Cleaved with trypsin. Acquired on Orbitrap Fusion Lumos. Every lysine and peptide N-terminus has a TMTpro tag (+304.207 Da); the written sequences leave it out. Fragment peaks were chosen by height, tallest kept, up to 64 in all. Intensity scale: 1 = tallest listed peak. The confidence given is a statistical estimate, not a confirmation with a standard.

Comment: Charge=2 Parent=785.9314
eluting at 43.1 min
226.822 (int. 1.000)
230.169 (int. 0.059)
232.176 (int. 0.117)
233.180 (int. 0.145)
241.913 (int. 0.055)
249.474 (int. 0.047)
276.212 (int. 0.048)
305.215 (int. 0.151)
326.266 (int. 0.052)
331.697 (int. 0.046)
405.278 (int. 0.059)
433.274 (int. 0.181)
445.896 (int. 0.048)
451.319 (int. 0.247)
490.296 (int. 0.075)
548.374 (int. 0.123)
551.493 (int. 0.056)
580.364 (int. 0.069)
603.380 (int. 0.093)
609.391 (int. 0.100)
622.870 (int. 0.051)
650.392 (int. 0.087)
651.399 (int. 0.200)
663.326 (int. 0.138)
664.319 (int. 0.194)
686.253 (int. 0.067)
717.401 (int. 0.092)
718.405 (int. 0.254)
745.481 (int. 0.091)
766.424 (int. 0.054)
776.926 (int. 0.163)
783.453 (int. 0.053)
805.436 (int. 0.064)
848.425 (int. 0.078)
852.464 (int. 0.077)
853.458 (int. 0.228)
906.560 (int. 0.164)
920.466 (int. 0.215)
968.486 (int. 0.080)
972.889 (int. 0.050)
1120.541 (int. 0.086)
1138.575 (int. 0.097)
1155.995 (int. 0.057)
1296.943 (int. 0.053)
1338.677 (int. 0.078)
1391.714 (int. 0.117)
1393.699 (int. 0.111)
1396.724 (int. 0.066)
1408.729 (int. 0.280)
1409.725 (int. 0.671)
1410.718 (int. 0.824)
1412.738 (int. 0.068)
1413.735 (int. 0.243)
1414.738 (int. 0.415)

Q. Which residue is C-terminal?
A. Lysine (K)

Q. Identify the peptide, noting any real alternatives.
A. QGLDSDAEK
Confidence: 99%

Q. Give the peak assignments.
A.
- 718.405: b4
- 451.319: y1
- 853.458: y5
- 920.466: b6
- 651.399: y3
- 433.274: b1
- 776.926: p-H2O(2+)
- 305.215: tag ion
- 1138.575: y8
- 603.380: b3
- 1120.541: b8
- 968.486: y6
- 490.296: b2
- 580.364: y2
- 805.436: b5
- 405.278: a1
- 766.424: y4

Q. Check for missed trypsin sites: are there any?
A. The peptide contains none.

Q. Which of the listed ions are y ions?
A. y1, y2, y3, y4, y5, y6 and y8.

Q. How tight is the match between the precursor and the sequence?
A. Calc. m/z 785.9320, error -0.8 ppm.

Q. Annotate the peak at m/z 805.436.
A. The identity of the m/z 805.436 peak is b5: the first 5 residues (QGLDS), charge 1+.